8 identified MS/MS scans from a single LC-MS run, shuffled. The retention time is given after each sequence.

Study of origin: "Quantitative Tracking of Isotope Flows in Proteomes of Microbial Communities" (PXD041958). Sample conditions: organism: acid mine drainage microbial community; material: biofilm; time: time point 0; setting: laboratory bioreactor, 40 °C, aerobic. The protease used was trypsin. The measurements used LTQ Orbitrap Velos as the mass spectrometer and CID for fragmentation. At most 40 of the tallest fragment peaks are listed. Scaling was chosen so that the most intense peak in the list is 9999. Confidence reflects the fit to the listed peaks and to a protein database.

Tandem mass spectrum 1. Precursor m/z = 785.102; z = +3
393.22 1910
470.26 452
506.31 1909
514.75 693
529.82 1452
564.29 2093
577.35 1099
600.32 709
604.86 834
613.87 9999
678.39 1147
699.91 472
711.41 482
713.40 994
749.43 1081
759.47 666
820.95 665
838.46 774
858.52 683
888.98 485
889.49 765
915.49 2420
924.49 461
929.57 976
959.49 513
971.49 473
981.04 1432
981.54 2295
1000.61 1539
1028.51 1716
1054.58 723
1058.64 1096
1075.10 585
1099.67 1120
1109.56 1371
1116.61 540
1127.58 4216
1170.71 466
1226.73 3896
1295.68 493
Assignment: WTVAAAIEEGVPAPVLATALFAR [99%]
Ion assignments:
m/z 393.22: y3
m/z 506.31: y4
m/z 577.35: y5
m/z 678.39: y6
m/z 749.43: y7
m/z 1058.64: y10
m/z 529.82: y10++
m/z 1226.73: y12
m/z 613.87: y12++
m/z 820.95: y16++
m/z 600.32: b6
m/z 713.40: b7
m/z 1028.51: b10
m/z 1127.58: b11
m/z 604.86: y12-H2O++
m/z 1075.10: y22-H2O++
m/z 1109.56: b11-H2O
RT: 118.3 min

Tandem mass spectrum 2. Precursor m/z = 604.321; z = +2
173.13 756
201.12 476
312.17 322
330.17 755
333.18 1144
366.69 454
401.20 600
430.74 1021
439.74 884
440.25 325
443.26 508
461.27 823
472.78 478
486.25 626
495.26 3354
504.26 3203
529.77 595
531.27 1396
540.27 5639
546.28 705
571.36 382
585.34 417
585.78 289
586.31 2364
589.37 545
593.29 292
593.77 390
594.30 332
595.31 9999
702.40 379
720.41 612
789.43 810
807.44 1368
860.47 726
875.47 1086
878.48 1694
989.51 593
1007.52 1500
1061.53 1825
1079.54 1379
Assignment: SIEASMKKGEK [99%]
Ion assignments:
m/z 333.18: y3
m/z 461.27: y4
m/z 589.37: y5
m/z 720.41: y6
m/z 807.44: y7
m/z 878.48: y8
m/z 439.74: y8++
m/z 1007.52: y9
m/z 504.26: y9++
m/z 201.12: b2
m/z 330.17: b3
m/z 401.20: b4
m/z 875.47: b8
m/z 1061.53: b10
m/z 531.27: b10++
m/z 443.26: y4-H2O
m/z 571.36: y5-H2O
m/z 702.40: y6-H2O
m/z 789.43: y7-H2O
m/z 860.47: y8-H2O
m/z 430.74: y8-H2O++
m/z 989.51: y9-H2O
m/z 495.26: y9-H2O++
m/z 173.13: a2
m/z 595.31: precursor-H2O++
RT: 32.5 min

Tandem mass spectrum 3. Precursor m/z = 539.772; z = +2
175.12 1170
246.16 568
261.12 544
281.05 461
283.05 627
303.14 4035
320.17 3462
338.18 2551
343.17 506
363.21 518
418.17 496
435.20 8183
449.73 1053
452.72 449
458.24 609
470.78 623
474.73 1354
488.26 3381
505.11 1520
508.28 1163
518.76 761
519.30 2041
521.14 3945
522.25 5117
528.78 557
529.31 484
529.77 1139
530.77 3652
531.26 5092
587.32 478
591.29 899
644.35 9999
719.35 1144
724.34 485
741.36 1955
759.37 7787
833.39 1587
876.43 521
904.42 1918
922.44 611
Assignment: YRDGVGANAR [99%]
Ion assignments:
m/z 175.12: y1
m/z 246.16: y2
m/z 488.26: y5
m/z 587.32: y6
m/z 644.35: y7
m/z 759.37: y8
m/z 458.24: y9++
m/z 320.17: b2
m/z 435.20: b3
m/z 591.29: b5
m/z 719.35: b7
m/z 833.39: b8
m/z 904.42: b9
m/z 452.72: b9++
m/z 343.17: y3-NH3
m/z 741.36: y8-H2O
m/z 449.73: y9-NH3++
m/z 303.14: b2-NH3
m/z 418.17: b3-NH3
m/z 876.43: a9
m/z 530.77: precursor-H2O++
m/z 531.26: precursor-NH3++
RT: 26.3 min

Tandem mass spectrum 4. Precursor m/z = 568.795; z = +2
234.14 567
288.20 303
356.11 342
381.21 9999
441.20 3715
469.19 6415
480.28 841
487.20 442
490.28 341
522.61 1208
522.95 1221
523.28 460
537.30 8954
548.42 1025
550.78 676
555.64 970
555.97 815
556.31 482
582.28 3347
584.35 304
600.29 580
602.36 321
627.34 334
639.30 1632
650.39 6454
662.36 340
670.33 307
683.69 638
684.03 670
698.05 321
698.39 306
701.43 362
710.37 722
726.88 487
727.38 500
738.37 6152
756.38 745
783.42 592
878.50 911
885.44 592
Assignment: EEDILGVFSK [99%]
Ion assignments:
m/z 234.14: y2
m/z 381.21: y3
m/z 480.28: y4
m/z 537.30: y5
m/z 650.39: y6
m/z 878.50: y8
m/z 487.20: b4
m/z 600.29: b5
m/z 756.38: b7
m/z 356.11: b3-H2O
m/z 469.19: b4-H2O
m/z 582.28: b5-H2O
m/z 639.30: b6-H2O
m/z 738.37: b7-H2O
m/z 885.44: b8-H2O
RT: 81.4 min

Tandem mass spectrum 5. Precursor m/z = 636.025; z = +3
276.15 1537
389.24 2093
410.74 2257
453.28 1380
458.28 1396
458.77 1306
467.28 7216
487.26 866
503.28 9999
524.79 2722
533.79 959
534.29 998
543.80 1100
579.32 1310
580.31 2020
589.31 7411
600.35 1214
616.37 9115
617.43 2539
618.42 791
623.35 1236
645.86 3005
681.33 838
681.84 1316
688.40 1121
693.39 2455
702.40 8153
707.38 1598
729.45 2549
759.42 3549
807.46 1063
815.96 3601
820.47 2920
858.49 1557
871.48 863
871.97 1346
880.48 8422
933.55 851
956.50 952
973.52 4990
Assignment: LHNTIQILDELINLEK [99%]
Ion assignments:
m/z 276.15: y2
m/z 389.24: y3
m/z 503.28: y4
m/z 616.37: y5
m/z 729.45: y6
m/z 858.49: y7
m/z 973.52: y8
m/z 487.26: y8++
m/z 543.80: y9++
m/z 600.35: y10++
m/z 579.32: b5
m/z 707.38: b6
m/z 820.47: b7
m/z 410.74: b7++
m/z 933.55: b8
m/z 467.28: b8++
m/z 524.79: b9++
m/z 589.31: b10++
m/z 645.86: b11++
m/z 702.40: b12++
m/z 759.42: b13++
m/z 815.96: b14++
m/z 880.48: b15++
m/z 956.50: y8-NH3
m/z 458.28: b8-H2O++
m/z 458.77: b8-NH3++
m/z 580.31: b10-H2O++
m/z 693.39: b12-H2O++
m/z 807.46: b14-NH3++
m/z 871.48: b15-H2O++
m/z 871.97: b15-NH3++
RT: 104.9 min

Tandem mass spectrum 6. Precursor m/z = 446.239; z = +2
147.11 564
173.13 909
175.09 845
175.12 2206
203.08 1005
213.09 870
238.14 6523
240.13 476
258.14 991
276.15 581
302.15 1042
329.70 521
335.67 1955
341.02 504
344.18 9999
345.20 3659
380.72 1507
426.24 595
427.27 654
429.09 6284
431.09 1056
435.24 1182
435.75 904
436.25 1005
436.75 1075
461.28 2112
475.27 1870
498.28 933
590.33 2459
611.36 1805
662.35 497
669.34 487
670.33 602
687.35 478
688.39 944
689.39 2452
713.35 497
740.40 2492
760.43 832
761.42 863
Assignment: MAVEGTKR [99%]
Ion assignments:
m/z 175.12: y1
m/z 461.28: y4
m/z 590.33: y5
m/z 689.39: y6
m/z 345.20: y6++
m/z 760.43: y7
m/z 380.72: y7++
m/z 203.08: b2
m/z 302.15: b3
m/z 175.09: a2
RT: 26.2 min

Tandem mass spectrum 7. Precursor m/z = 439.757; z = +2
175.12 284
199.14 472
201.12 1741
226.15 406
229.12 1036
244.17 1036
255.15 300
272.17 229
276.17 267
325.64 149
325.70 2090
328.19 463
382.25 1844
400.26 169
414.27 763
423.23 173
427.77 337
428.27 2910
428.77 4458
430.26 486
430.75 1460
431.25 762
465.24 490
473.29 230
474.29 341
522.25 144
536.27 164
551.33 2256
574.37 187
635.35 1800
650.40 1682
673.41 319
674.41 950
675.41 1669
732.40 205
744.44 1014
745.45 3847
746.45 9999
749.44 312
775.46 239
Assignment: DLVHGLPK [99%]
Ion assignments:
m/z 244.17: y2
m/z 414.27: y4
m/z 551.33: y5
m/z 276.17: y5++
m/z 650.40: y6
m/z 325.70: y6++
m/z 382.25: y7++
m/z 229.12: b2
m/z 328.19: b3
m/z 465.24: b4
m/z 635.35: b6
m/z 732.40: b7
m/z 226.15: y2-H2O
m/z 201.12: a2
m/z 430.75: precursor-H2O++
m/z 431.25: precursor-NH3++
RT: 52.1 min

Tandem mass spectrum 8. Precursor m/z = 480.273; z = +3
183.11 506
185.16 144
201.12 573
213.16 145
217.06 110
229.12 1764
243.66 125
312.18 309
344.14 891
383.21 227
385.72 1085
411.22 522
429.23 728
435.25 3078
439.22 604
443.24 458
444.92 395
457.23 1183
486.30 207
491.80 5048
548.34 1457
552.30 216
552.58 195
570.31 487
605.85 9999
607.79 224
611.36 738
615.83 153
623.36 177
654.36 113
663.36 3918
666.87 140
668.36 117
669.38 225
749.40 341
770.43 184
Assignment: IDDIIVFHPLTR [99%]
Ion assignments:
m/z 486.30: y4
m/z 243.66: y4++
m/z 623.36: y5
m/z 312.18: y5++
m/z 770.43: y6
m/z 385.72: y6++
m/z 435.25: y7++
m/z 491.80: y8++
m/z 548.34: y9++
m/z 605.85: y10++
m/z 663.36: y11++
m/z 229.12: b2
m/z 344.14: b3
m/z 457.23: b4
m/z 570.31: b5
m/z 669.38: b6
m/z 654.36: y11-H2O++
m/z 439.22: b4-H2O
m/z 552.30: b5-H2O
m/z 201.12: a2
m/z 429.23: a4
m/z 185.16: internal IV-CO
m/z 213.16: internal IV
RT: 79.3 min